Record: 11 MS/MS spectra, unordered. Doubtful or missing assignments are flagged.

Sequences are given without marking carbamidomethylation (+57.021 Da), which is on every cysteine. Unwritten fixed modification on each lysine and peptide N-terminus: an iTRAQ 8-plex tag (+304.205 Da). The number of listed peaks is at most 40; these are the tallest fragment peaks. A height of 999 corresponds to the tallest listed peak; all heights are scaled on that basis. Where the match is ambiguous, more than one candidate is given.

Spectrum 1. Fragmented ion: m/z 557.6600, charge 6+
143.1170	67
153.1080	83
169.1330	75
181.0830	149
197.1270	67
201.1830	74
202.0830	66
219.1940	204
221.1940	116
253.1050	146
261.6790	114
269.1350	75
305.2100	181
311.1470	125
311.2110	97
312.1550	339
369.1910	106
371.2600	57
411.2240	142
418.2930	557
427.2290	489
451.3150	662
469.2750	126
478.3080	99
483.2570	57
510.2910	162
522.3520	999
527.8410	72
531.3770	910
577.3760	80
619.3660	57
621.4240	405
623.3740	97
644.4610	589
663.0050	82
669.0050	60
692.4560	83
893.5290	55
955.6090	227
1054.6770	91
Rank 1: unidentified

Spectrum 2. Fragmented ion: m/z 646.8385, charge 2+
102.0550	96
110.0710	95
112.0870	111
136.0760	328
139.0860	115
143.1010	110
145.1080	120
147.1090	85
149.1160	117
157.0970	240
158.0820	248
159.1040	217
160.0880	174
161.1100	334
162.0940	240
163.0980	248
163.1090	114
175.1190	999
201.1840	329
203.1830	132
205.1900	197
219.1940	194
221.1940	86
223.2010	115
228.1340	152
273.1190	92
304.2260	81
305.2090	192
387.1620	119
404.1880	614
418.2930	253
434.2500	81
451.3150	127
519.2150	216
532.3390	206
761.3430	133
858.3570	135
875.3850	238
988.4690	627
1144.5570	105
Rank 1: LNLEDNDR (0.85); anything else (0.15)
Chemical formula: C46[13C]7H89N16[15N]O20; Cleavages seen: 5 of 7; Species: Phaeodactylum tricornutum; Residues the ladder does not order: L3-E4, N6-D7
Interpreted peaks:
* 102.0550 = immonium E
* 112.0870 = immonium R-17
* 175.1190 = y1
* 273.1190 = y2-17
* 387.1620 = y3-17
* 404.1880 = y3
* 418.2930 = b1
* 519.2150 = y4
* 532.3390 = b2
* 761.3430 = y6
* 858.3570 = y7-17
* 875.3850 = y7

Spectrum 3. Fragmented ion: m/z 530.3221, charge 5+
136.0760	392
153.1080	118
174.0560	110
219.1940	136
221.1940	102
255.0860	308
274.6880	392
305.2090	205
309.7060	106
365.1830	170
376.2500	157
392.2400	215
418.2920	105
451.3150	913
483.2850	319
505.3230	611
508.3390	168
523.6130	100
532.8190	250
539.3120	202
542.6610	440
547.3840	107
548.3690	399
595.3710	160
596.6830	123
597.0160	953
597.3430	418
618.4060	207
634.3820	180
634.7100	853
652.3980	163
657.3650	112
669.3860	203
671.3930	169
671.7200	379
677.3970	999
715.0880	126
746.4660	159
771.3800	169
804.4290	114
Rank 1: SIIQLYKEVGVDKSR (0.95)
Chemical formula: C98[13C]21H203N30[15N]3O33; Cleavages seen: 9 of 14; Species: Phaeodactylum tricornutum; Residues the ladder does not order: G10-R15
Interpreted peaks:
* 136.0760 = immonium Y
* 305.2090 = tag ion
* 392.2400 = b1
* 483.2850 = y6^2+
* 505.3230 = b2
* 532.8190 = y7^2+
* 542.6610 = y9^3+
* 597.0160 = y10^3+
* 597.3430 = y8^2+
* 618.4060 = b3
* 634.7100 = y11^3+
* 677.3970 = y12^3+
* 715.0880 = y13^3+
* 746.4660 = b4

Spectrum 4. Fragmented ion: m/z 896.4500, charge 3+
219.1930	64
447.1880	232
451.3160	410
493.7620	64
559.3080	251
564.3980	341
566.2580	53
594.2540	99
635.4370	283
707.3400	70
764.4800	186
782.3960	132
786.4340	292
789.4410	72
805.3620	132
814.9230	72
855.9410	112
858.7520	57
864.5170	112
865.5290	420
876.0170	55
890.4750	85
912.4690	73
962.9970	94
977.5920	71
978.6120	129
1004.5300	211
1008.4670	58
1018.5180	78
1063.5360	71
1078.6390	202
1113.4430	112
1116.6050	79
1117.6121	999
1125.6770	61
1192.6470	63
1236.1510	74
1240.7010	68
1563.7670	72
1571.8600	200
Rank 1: IAFLDLTPVNSVDDFGDLEM[+15.9949]R (0.50); anything else (0.50)
Interpreted peaks:
* 805.3620 = y14^2+
* 864.5170 = b5
* 977.5920 = b6
* 1078.6390 = b7
* 1113.4430 = y9

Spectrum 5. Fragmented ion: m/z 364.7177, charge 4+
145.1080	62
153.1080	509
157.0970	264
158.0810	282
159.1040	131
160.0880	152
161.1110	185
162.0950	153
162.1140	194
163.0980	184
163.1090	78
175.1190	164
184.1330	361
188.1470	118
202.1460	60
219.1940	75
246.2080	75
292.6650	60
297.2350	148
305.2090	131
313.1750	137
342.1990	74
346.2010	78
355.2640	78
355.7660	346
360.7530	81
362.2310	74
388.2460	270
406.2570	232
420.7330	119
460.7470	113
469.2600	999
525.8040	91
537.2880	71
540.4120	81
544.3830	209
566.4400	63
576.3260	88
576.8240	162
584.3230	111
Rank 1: TLPFRPHQR (0.75); anything else (0.25)
Interpreted peaks:
* 175.1190 = y1
* 313.1750 = y7^3+
* 406.2570 = b1
* 420.7330 = y6^2+
* 460.7470 = y7-17^2+
* 469.2600 = y7^2+
* 525.8040 = y8^2+
* 537.2880 = y4

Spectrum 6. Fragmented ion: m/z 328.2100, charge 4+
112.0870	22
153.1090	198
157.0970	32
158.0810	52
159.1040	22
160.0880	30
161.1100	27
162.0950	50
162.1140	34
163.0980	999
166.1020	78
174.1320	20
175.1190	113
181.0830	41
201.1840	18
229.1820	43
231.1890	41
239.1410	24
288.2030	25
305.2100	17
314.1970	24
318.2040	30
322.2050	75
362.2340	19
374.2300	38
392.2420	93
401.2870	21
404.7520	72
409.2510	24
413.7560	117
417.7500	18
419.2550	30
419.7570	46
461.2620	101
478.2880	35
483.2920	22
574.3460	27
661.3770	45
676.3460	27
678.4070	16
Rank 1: SILTFRLR (0.40); anything else (0.60)
Interpreted peaks:
* 112.0870 = immonium R-17
* 175.1190 = y1
* 288.2030 = y2
* 305.2100 = tag ion
* 392.2420 = b1
* 574.3460 = y4-17

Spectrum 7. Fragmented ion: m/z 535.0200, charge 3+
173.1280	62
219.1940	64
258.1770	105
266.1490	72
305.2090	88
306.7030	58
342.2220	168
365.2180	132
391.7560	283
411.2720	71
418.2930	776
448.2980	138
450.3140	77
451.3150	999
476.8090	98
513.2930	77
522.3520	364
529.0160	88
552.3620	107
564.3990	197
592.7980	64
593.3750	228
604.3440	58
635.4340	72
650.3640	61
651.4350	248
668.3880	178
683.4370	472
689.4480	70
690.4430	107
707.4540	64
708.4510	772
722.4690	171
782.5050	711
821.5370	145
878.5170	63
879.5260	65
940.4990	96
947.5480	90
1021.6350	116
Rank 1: KTGGSLK (0.40); anything else (0.60)
Interpreted peaks:
* 411.2720 = b2-17^2+
* 448.2980 = b3^2+
* 451.3150 = y1
* 476.8090 = b4^2+
* 529.0160 = parent-18^3+
* 564.3990 = y2
* 651.4350 = y3
* 690.4430 = y4-18
* 708.4510 = y4
* 821.5370 = b2-17
* 1021.6350 = b5-18

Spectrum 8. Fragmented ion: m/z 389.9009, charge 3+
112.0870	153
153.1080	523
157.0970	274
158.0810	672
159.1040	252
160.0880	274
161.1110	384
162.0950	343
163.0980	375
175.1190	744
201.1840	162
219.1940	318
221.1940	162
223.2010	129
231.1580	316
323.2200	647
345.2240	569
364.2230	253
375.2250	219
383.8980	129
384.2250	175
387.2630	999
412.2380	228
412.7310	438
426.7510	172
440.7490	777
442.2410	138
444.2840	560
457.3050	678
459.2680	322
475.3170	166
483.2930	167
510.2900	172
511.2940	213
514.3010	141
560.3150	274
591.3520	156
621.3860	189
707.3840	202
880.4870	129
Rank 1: RFTNGIR (0.95)
Chemical formula: C44[13C]7H86N17[15N]O13; Cleavages seen: 6 of 6; Species: Phaeodactylum tricornutum; Residues the ladder does not order: none
Interpreted peaks:
* 112.0870 = immonium R-17
* 175.1190 = y1
* 231.1580 = b1^2+
* 345.2240 = y3
* 383.8980 = parent-18^3+
* 384.2250 = parent-17^3+
* 412.2380 = b4^2+
* 440.7490 = b5^2+
* 442.2410 = y4-17
* 459.2680 = y4
* 560.3150 = y5
* 591.3520 = b2-17
* 707.3840 = y6
* 880.4870 = b5

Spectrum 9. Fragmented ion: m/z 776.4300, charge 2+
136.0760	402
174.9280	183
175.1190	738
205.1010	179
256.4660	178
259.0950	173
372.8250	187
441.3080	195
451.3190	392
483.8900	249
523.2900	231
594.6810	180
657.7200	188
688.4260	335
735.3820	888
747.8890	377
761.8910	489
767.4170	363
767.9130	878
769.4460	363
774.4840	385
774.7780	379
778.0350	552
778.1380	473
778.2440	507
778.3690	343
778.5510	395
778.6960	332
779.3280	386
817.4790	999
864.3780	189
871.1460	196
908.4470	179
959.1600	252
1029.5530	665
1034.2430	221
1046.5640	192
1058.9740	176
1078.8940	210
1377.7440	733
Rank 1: unidentified

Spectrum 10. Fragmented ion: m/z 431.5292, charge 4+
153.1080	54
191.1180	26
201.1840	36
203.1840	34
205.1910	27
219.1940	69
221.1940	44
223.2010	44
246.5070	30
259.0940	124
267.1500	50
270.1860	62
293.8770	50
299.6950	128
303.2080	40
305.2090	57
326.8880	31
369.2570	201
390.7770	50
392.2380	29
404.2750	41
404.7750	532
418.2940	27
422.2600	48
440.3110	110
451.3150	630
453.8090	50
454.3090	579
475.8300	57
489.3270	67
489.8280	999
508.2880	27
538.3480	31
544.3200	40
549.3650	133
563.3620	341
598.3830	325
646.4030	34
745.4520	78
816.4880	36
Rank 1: KAVAFFK (0.95)
Chemical formula: C62[13C]21H135N18[15N]3O17; Cleavages seen: 6 of 6; Species: Phaeodactylum tricornutum; Residues the ladder does not order: none
Interpreted peaks:
* 299.6950 = y2^2+
* 305.2090 = tag ion
* 369.2570 = b1^2+
* 404.7750 = b2^2+
* 451.3150 = y1
* 454.3090 = b3^2+
* 489.8280 = b4^2+
* 563.3620 = b5^2+
* 598.3830 = y2
* 745.4520 = y3
* 816.4880 = y4

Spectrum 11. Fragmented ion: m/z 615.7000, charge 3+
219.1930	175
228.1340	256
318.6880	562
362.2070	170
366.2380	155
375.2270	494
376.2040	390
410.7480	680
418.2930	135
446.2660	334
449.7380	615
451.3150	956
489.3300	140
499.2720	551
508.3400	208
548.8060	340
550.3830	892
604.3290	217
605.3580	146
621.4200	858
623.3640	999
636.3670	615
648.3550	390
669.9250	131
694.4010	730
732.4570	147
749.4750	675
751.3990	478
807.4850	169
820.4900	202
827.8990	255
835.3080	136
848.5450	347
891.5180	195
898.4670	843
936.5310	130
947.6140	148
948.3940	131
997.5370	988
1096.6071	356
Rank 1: MWLYVVAARK (0.60); anything else (0.40)
Interpreted peaks:
* 451.3150 = y1
* 604.3290 = b2-18
* 732.4570 = y4-17
* 749.4750 = y4
* 848.5450 = y5
* 898.4670 = b4
* 947.6140 = y6
* 997.5370 = b5
* 1096.6071 = b6

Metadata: Material from Phaeodactylum tricornutum was analysed. Protein cleavage by trypsin. Instrument of acquisition: LTQ Orbitrap Velos.